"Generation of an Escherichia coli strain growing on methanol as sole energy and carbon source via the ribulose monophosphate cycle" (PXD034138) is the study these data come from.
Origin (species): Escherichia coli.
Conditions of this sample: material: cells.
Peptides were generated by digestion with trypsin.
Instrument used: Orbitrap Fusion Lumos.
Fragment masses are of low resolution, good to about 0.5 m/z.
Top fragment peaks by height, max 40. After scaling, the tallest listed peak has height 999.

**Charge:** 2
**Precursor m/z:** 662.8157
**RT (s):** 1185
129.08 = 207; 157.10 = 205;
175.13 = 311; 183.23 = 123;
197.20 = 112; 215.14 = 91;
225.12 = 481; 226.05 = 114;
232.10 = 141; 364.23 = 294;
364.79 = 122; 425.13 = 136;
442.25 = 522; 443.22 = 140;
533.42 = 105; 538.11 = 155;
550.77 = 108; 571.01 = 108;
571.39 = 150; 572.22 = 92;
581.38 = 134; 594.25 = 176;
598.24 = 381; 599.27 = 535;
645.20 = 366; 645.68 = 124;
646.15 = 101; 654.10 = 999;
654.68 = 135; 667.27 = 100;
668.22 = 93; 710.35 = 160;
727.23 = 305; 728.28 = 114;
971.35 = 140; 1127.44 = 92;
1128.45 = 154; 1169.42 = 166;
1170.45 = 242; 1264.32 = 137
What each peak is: y(1) +R 175.13, y(2) +G 232.10, y(4) +PI 442.25, y(8) 971.35, y(9)(2+) +E 550.77, y(10)(2+) +S 594.25, b(2) +HS 225.12, b(6) 727.23, y(1)-H2O 157.10, y(2)-NH3 215.14, y(4)-NH3 425.13, y(5)-NH3 581.38, y(6)-NH3 710.35, y(10)-NH3 1170.45, a(2) 197.20, y(6)(2+) or b(6)(2+) 364.23, y(5) or b(5) 598.24, precursor-H2O(2+) 654.10, y(4) 13C 443.22, b(6) 13C 728.28
Match: HSEEDERPIGR
Probability correct: 0.99
Competing matches: -
Modified residues: none
Elemental formula: C53H85N19O21
Error: +0.1 ppm
Explained intensity: 62%
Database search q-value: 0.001
Specificity: one end was not made by the enzyme